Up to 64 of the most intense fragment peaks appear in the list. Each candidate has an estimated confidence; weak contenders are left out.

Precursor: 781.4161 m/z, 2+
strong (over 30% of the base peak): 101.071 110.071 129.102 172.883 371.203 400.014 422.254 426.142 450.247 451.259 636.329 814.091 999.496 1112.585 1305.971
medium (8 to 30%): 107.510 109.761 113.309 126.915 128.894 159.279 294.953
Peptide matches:
- LAQHITYVHQHSK (highly likely, 90%)
Mods: none | Elemental formula: C70H108N22O19 | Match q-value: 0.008 | Residues the ladder does not order: L1-H4, T6-V8, H9-Q10, H11-K13
Fragment matches:
| m/z | ion |
|---|---|
| 371.203 | y3 |
| 636.329 | y5 |
| 999.496 | y8 |
| 1112.585 | y9 |
| 450.247 | b4 |
| 129.102 | y1-H2O |
| 422.254 | a4 |
| 101.071 | immonium Q |
| 110.071 | immonium H |

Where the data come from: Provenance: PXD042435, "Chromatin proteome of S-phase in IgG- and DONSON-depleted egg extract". Species of origin: Xenopus laevis. Digestion was done with trypsin. The peptides were measured on Orbitrap Fusion Lumos.